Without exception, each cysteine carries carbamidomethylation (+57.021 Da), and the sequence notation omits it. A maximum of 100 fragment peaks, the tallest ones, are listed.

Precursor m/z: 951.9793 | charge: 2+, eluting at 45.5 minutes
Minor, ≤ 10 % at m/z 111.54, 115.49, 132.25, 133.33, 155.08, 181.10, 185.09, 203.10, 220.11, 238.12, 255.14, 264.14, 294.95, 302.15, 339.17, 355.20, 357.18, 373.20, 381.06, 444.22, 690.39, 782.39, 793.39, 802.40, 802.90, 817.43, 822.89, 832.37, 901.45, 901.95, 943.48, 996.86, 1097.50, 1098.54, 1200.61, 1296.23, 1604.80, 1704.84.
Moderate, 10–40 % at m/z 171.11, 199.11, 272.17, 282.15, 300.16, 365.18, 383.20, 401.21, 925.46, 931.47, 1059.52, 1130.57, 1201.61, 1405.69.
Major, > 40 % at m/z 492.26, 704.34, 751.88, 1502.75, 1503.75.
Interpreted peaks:
- 272.17: y2 +PR
- 492.26: y4 +GY
- 704.34: y6 +PN[+0.9840]
- 817.43: y7 +L
- 931.47: y8 +N
- 1059.52: y9 +Q
- 1130.57: y10 +A
- 1201.61: y11 +A
- 1405.69: y13 +GF
- 1502.75: y14 +P
- 751.88: y14^2
- 802.40: y15^2 +T
- 1704.84: y16 +T
- 901.45: y17^2 +P
- 199.11: b2 +TP
- 300.16: b3 +T
- 401.21: b4 +T
- 255.14: y2-NH3
- 793.39: y15-H2O^2
- 181.10: b2-H2O
- 282.15: b3-H2O
- 383.20: b4-H2O
- 171.11: a2
- 943.48: prec-NH3^2
- 155.08: int. PG
- 185.09: int. TT-H2O
- 203.10: int. TT
- 302.15: int. PGF
- 357.18: int. TTPG
- 901.95: y17^2 isotope
- 1503.75: y14 isotope
Proposed peptide: TPTTPGFAAQNLPN[+0.9840]GYPR (99%)
Mods: deamidation on N14 | Formula: C85H127N23O27 | Theoretical neutral mass: 1901.9272 Da | Error: +8.9 ppm | Protein match: Fibroblast growth factor receptor substrate 2 (FRS2, Q8WU20) | Location: 135-152 | Protein's organism: Homo sapiens

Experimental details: The sample was prepared from Homo sapiens. enzyme=trypsin. Precursors were fragmented using HCD.